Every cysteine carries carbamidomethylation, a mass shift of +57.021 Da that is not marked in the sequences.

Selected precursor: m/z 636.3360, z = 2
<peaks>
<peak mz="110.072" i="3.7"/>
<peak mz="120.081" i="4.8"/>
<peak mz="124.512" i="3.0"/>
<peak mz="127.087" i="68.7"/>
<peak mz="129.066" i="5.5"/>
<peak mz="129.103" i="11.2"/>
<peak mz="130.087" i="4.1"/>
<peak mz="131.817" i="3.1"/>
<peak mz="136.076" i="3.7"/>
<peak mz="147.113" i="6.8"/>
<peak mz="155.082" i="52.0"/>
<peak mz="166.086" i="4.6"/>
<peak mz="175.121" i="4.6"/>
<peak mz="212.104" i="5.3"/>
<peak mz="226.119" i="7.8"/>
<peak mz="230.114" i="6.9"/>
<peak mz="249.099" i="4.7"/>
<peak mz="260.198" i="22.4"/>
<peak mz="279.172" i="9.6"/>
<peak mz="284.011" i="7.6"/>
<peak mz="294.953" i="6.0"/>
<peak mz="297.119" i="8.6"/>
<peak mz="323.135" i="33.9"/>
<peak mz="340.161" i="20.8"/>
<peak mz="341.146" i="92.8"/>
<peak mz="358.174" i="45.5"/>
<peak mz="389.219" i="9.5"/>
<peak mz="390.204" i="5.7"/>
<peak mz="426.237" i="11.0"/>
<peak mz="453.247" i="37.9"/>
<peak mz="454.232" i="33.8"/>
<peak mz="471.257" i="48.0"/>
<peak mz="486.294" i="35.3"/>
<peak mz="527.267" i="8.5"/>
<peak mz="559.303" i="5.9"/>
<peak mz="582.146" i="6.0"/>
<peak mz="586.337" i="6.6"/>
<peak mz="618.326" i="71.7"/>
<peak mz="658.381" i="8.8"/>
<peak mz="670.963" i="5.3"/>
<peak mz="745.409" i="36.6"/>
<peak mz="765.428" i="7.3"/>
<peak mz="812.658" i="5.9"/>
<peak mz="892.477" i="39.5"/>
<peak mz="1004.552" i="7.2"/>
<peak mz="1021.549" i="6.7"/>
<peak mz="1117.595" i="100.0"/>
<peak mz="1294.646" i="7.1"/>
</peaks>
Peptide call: GPPQFSTAPEIK
Conf.: high
Modified residues: none | Calculated monoisotopic mass: 1270.6558 Da | Share of listed intensity explained: 43% | Cleavages seen: 7 of 11 | Precursor neutral mass: 1270.657 Da | Order taken from the database: G1-P2, P3-Q4, T7-A8, P9-E10
Peak labels:
- y1, 147.113
- y2, 260.198
- y4, 486.294
- y6, 658.381
- y7, 745.409
- y8, 892.477
- y10, 1117.595
- y10++, 559.303
- b2, 155.082
- b5, 527.267
- y1-H2O, 129.103
- y1-NH3, 130.087
- a2, 127.087
- internal PQ, 226.119
- imm. F, 120.081

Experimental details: Species: Homo sapiens. Fragmentation method: HCD.